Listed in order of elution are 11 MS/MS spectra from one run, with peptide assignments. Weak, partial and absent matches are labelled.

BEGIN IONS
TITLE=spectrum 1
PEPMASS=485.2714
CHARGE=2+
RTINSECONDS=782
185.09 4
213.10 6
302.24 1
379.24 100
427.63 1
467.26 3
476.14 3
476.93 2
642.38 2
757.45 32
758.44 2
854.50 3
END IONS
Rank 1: IVPGGSSQKP (0.85)
Peak assignments: 757.45 (y8); 379.24 (y8(2+)); 213.10 (b2); 854.50 (b9); 642.38 (y7-H2O); 185.09 (a2); 476.14 (precursor-H2O(2+)); 758.44 (y8+i)

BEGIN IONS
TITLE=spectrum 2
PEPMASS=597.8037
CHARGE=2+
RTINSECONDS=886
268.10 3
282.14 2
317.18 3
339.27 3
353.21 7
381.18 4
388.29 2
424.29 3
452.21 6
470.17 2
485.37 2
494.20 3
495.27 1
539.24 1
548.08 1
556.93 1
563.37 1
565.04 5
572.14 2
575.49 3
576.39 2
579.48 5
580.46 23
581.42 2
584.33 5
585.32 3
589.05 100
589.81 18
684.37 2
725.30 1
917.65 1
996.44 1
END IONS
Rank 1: QEKTDVPYSK (0.60)
Peak assignments: 494.20 (y4); 575.49 (y5-H2O); 584.33 (b5-H2O); 684.37 (b6-NH3); 589.05 (precursor-H2O(2+))

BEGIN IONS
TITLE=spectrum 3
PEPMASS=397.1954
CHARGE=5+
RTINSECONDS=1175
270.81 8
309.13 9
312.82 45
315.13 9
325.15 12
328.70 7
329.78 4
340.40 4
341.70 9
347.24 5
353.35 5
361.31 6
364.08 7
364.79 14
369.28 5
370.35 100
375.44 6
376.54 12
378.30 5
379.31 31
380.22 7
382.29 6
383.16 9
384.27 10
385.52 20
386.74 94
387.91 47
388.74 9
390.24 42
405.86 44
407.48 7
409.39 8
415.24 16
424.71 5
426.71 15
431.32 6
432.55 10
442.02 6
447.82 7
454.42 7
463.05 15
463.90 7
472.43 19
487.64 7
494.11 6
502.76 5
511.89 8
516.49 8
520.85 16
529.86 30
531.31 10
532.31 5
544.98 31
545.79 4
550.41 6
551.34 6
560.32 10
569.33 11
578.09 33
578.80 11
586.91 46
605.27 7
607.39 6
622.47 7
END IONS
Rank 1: YQHNLTGEDNADAHLKR (0.75)
Peak assignments: 312.82 (y5(2+)); 405.86 (y7(2+)); 463.05 (y8(2+)); 309.13 (y8(3+)); 390.24 (y10(3+)); 379.31 (b6(2+)); 472.43 (b8(2+)); 529.86 (b9(2+)); 586.91 (b10(2+))

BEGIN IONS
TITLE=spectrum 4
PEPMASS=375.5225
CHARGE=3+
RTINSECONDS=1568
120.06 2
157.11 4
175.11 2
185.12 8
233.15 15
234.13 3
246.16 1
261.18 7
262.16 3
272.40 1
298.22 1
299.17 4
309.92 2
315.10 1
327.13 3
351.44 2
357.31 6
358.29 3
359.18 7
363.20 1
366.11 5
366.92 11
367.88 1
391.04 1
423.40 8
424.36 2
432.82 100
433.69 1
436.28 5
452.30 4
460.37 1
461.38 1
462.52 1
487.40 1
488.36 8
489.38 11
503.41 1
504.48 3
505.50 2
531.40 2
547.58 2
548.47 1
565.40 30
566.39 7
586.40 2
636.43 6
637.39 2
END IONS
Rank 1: unidentified

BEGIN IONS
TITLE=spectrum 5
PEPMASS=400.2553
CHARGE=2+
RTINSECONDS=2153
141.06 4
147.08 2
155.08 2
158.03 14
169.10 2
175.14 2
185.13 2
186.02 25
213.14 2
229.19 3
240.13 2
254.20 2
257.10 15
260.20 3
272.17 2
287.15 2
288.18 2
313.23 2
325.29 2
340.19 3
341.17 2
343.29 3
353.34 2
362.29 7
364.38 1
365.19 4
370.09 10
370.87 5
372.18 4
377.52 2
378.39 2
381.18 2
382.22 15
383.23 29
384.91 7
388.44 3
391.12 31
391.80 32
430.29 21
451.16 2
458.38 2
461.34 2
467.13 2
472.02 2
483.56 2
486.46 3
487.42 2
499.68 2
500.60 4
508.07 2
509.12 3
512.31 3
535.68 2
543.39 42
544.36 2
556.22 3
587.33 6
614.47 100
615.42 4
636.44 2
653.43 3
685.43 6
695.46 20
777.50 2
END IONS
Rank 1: NAALGLLK (0.95)
Peak assignments: 260.20 (y2); 430.29 (y4); 543.39 (y5); 614.47 (y6); 685.43 (y7); 343.29 (y7(2+)); 186.02 (b2); 257.10 (b3); 370.09 (b4); 653.43 (b7); 158.03 (a2); 229.19 (a3); 512.31 (a6); 391.12 (precursor-H2O(2+)); 544.36 (y5+i); 615.42 (y6+i)

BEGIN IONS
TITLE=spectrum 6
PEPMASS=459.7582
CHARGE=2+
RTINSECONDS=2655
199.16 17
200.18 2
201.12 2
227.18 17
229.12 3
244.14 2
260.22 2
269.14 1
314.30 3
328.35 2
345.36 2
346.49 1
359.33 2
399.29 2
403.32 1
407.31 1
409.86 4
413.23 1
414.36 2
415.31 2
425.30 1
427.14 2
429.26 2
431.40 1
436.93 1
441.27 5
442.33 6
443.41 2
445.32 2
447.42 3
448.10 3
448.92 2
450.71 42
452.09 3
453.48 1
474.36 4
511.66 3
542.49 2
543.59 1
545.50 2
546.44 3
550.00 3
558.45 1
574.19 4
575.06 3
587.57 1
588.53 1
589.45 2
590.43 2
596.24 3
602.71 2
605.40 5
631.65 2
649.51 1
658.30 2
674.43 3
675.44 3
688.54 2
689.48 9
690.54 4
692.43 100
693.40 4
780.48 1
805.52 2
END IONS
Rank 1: LISMDALR (0.85)
Peak assignments: 359.33 (y3); 474.36 (y4); 605.40 (y5); 692.43 (y6); 227.18 (b2); 314.30 (b3); 674.43 (y6-H2O); 675.44 (y6-NH3); 199.16 (a2); 450.71 (precursor-H2O(2+)); 693.40 (y6+i)

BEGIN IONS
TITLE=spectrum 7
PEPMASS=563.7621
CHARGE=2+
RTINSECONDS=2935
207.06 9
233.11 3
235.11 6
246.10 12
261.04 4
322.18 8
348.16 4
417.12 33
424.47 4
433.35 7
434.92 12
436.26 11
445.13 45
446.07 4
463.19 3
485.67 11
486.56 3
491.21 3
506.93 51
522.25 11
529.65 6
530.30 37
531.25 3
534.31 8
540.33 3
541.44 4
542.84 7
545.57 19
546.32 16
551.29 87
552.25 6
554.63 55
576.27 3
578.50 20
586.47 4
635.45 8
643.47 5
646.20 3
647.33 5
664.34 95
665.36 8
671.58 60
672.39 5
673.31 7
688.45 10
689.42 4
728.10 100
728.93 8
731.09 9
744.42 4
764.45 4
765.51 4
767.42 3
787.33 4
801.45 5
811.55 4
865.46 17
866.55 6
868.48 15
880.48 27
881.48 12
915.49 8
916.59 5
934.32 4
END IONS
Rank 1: EEGFIDNFR (0.95)
Peak assignments: 322.18 (y2); 436.26 (y3); 551.29 (y4); 664.34 (y5); 811.55 (y6); 868.48 (y7); 434.92 (y7(2+)); 463.19 (b4); 576.27 (b5); 534.31 (y4-NH3); 647.33 (y5-NH3); 445.13 (b4-H2O); 673.31 (b6-H2O); 787.33 (b7-H2O); 934.32 (b8-H2O); 554.63 (precursor-H2O(2+)); 446.07 (b4-H2O+i); 552.25 (y4+i); 665.36 (y5+i)

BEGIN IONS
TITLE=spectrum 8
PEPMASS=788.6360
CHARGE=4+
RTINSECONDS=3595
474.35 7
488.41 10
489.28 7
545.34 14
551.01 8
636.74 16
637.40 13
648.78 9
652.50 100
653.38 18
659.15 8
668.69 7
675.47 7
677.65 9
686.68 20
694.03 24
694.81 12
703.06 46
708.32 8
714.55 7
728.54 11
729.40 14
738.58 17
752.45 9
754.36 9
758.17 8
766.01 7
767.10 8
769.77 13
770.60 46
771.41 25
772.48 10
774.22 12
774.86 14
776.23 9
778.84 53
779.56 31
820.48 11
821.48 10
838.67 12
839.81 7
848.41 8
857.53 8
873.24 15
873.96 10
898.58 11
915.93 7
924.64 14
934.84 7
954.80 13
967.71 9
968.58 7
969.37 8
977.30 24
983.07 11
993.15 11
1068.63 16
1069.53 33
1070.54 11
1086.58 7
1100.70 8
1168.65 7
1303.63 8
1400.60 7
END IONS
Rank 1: none found

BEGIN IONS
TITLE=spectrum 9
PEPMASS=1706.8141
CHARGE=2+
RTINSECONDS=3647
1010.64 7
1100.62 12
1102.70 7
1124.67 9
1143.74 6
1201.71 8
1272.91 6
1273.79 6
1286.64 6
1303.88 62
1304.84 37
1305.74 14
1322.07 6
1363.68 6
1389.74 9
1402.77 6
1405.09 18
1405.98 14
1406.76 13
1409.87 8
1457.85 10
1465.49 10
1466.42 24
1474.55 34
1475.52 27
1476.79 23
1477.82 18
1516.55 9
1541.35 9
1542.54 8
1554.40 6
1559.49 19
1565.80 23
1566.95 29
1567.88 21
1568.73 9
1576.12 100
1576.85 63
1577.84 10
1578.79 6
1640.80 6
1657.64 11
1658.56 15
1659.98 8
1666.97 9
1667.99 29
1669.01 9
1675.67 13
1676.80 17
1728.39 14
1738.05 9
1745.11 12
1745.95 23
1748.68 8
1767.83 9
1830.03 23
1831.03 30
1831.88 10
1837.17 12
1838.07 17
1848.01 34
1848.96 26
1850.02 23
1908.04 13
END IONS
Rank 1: unassigned

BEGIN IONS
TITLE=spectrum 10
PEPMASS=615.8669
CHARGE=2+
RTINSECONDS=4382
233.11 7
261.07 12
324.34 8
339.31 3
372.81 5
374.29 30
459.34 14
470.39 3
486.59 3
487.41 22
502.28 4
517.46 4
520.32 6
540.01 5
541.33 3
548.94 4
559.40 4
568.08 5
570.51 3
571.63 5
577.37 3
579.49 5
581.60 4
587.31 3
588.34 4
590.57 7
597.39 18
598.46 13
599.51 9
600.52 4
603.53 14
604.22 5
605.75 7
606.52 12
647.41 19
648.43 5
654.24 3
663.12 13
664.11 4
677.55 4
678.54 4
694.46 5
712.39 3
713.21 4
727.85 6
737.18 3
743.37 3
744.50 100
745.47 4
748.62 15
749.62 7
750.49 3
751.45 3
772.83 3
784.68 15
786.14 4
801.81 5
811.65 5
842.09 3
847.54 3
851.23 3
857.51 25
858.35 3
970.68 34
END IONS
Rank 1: IFIIPIEMVR (0.85)
Peak assignments: 647.41 (y5); 744.50 (y6); 857.51 (y7); 970.68 (y8); 559.40 (y9(2+)); 261.07 (b2); 374.29 (b3); 487.41 (b4); 459.34 (a4); 648.43 (y5+i); 745.47 (y6+i); 858.35 (y7+i)

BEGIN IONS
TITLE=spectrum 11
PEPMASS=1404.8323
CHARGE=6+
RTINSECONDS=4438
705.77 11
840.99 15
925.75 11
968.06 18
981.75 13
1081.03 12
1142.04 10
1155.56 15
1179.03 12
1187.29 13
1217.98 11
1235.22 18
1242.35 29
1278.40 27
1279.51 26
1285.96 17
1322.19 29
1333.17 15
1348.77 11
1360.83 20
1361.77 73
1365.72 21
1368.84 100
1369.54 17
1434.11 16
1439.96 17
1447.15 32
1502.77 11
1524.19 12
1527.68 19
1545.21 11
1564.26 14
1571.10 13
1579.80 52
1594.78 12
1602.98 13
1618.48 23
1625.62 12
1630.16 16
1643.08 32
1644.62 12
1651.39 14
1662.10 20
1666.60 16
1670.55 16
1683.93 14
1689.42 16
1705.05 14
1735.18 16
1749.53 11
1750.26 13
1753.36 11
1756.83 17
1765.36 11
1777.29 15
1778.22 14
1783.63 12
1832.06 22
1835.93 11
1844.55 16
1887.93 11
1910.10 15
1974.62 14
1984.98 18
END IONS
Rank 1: unidentified

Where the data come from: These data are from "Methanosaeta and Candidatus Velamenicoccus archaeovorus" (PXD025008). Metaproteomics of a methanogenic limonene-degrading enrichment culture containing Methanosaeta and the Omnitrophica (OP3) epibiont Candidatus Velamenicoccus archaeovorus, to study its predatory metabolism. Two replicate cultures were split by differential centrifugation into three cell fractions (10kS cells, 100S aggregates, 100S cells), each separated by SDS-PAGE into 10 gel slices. The sample: run type: fraction series; organism: Methanosaeta and Candidatus Velamenicoccus archaeovorus (enrichment culture); material: cells; medium: methanogenic medium with limonene as carbon source; extract: 10 000 S pellet (10kS cells); fraction: gel slice 10. Digestion of the proteins employed trypsin. The spectra come from LTQ Orbitrap Velos, and fragmentation was by CID. The fragment scans are low resolution (about ±0.5 m/z).